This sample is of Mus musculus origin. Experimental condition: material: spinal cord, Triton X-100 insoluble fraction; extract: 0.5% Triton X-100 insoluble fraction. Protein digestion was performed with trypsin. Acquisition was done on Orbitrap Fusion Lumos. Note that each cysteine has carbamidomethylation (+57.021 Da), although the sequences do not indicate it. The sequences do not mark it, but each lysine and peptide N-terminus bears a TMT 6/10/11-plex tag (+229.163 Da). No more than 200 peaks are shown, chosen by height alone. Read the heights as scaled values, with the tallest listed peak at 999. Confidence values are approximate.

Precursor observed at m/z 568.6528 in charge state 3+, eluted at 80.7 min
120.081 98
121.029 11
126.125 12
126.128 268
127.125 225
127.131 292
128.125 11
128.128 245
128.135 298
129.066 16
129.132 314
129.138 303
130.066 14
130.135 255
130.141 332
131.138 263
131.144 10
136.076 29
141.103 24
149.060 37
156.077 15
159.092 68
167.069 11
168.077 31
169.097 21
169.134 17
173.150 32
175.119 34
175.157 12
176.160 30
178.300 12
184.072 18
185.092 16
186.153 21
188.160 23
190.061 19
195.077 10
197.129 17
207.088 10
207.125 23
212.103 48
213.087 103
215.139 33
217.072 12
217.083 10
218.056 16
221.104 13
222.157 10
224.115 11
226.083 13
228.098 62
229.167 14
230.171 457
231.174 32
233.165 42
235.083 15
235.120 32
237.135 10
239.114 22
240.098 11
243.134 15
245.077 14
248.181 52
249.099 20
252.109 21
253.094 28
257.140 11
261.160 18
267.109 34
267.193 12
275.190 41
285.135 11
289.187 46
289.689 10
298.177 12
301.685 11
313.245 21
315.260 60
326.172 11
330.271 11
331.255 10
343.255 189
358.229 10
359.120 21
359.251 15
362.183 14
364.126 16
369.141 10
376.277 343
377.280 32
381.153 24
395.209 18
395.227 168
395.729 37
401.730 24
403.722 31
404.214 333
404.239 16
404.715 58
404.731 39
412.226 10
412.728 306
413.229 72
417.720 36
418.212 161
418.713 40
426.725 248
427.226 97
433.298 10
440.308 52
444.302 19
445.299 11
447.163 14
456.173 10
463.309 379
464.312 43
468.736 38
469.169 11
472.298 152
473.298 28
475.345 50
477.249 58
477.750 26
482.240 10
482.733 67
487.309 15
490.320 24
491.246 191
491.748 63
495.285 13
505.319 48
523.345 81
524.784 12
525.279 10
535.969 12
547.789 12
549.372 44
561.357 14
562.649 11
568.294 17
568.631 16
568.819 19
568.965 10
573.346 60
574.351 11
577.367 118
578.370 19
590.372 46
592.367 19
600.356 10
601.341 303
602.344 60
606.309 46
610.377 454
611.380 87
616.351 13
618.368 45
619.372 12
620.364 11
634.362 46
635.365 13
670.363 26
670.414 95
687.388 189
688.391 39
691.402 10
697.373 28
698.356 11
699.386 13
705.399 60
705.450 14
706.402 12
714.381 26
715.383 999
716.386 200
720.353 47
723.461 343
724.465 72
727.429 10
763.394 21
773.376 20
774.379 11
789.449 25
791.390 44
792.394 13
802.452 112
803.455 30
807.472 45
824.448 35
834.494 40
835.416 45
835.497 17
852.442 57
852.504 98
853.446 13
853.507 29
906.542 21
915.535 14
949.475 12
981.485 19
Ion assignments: 376.277 = y1 +K, 463.309 = y2 +S, 610.377 = y3 +F, 723.461 = y4 +L, 852.504 = y5 +E, 495.285 = y6(2+) +H, 343.255 = b1 +L, 472.298 = b2 +E, 601.341 = b3 +E, 715.383 = b4 +N, 852.442 = b5 +H, 426.725 = b5(2+), 981.485 = b6 +E, 491.246 = b6(2+), 547.789 = b7(2+) +L, 359.251 = y1-NH3, 445.299 = y2-H2O, 592.367 = y3-H2O, 705.450 = y4-H2O, 834.494 = y5-H2O, 697.373 = b4-H2O, 698.356 = b4-NH3, 835.416 = b5-NH3, 417.720 = b5-H2O(2+), 418.212 = b5-NH3(2+), 482.240 = b6-H2O(2+), 482.733 = b6-NH3(2+), 315.260 = a1, 444.302 = a2, 573.346 = a3, 687.388 = a4, 824.448 = a5, 562.649 = prec-H2O(3+), 215.139 = int(EL-CO), 224.115 = int(NH-CO), 233.165 = int(LF-CO), 239.114 = int(HE-CO), 243.134 = int(EL), 249.099 = int(HE-H2O), 252.109 = int(NH), 261.160 = int(LF), 267.109 = int(HE), 381.153 = int(ENH), 120.081 = F immonium, 230.171 = cleaved tag, 126.125 = reporter, 126.128 = reporter, 127.125 = reporter, 127.131 = reporter, 128.125 = reporter, 128.128 = reporter, 128.135 = reporter, 129.132 = reporter, 129.138 = reporter, 130.135 = reporter, 130.141 = reporter, 131.138 = reporter, 131.144 = reporter, 231.174 = cleaved tag 13C, 377.280 = y1 13C, 418.713 = b5-NH3(2+) 13C, 427.226 = b5(2+) 13C, 464.312 = y2 13C, 473.298 = b2 13C, 491.748 = b6(2+) 13C, 574.351 = a3 13C, 602.344 = b3 13C, 611.380 = y3 13C, 688.391 = a4 13C, 716.386 = b4 13C, 724.465 = y4 13C, 835.497 = y5-H2O 13C, 853.446 = b5 13C, 853.507 = y5 13C
Proposed sequence: LEENHELFSK
ID confidence: 99%
Alternative assignments: none
Mods: only the fixed ones
Mass error: +4.1 ppm
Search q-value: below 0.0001
Species: Mus musculus
Measured neutral mass: 1702.937 Da
Order not shown by the fragments: none
Another precursor seems to contribute: FNDNAWHDVK [z=3] - 475.345 = y2, 590.372 = y3, 606.309 = b3, 720.353 = b4, 727.429 = y4, 791.390 = b5